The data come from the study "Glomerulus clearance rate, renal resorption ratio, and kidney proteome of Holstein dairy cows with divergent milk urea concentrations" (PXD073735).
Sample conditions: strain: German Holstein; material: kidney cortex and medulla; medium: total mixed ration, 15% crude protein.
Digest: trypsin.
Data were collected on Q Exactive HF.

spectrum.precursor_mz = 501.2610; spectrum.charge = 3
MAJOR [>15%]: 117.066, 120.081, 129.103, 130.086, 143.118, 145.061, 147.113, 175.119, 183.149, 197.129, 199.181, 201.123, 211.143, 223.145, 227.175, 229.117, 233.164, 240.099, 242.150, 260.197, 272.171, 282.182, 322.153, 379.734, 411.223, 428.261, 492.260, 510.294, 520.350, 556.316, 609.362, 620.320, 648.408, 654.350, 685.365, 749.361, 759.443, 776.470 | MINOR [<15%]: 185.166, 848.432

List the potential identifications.
GSPLAEVVEQGIM[Oxidation]R, secure

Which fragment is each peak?
492.26 = y4 | 411.22 = PLAE internal | 749.36 = y6 | 428.26 = y4-64 | 175.12 = y1 | 510.29 = PLAEV internal | 620.32 = y5 | 685.37 = y6-64 | 609.36 = PLAEVV internal | 654.35 = b7 | 322.15 = y2 | 117.07 = a2 | 145.06 = b2 | 282.18 = PLA internal | 848.43 = y7

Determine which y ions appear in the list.
y1, y2, y4, y5, y6 and y7.